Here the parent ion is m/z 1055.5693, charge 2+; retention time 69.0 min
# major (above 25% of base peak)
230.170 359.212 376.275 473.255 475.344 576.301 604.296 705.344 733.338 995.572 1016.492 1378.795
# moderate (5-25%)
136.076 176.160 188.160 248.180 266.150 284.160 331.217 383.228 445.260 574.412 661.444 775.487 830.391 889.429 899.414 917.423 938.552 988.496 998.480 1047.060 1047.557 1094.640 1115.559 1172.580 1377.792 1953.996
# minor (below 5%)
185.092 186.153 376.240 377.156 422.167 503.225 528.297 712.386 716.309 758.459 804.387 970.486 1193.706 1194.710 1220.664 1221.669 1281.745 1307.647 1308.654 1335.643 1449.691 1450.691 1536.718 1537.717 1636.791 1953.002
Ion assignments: 136.076 is imm(Y) | 185.092 is internal PS | 230.170 is whole tag | 266.150 is internal PSV-H2O | 284.160 is internal PSV | 331.217 is a1 | 359.212 is b1 | 376.275 is y1 | 383.228 is internal PSVV | 422.167 is internal GYNS | 445.260 is a2 | 473.255 is b2 | 475.344 is y2 | 574.412 is y3 | 576.301 is a3 | 604.296 is b3 | 661.444 is y4 | 705.344 is a4 | 716.309 is b4-NH3 | 733.338 is b4 | 758.459 is y5-NH3 | 775.487 is y5 | 830.391 is b5 | 889.429 is a6 | 899.414 is b6-H2O | 917.423 is b6 | 938.552 is y6 | 988.496 is a7 | 995.572 is y7 | 998.480 is b7-H2O | 1016.492 is b7 | 1047.060 is parent-NH3++ | 1047.557 is parent-NH3++ isotope | 1094.640 is y8 | 1115.559 is b8 | 1172.580 is b9 | 1193.706 is y9 | 1194.710 is y9 isotope | 1307.647 is a10 | 1308.654 is a10 isotope | 1335.643 is b10 | 1377.792 is y11 | 1378.795 is y11 isotope | 1449.691 is b11 | 1450.691 is b11 isotope | 1536.718 is b12 | 1537.717 is b12 isotope
Possible sequences: {"[TMT6plex]-ENMEPSVVGYNSVVK[TMT6plex]": "near certain, 99%"}
Calculated monoisotopic mass: 2109.1182 Da; Precursor mass error: +2.8 ppm; Protein match: Tiggrin (Tig, Q9VMD9); Position in protein: 238-252; Measured neutral mass: 2109.124 Da

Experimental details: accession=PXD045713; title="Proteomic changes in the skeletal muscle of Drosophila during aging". The sample was taken from Drosophila melanogaster. Digestion of the proteins employed trypsin. These are HCD spectra acquired on Orbitrap Fusion.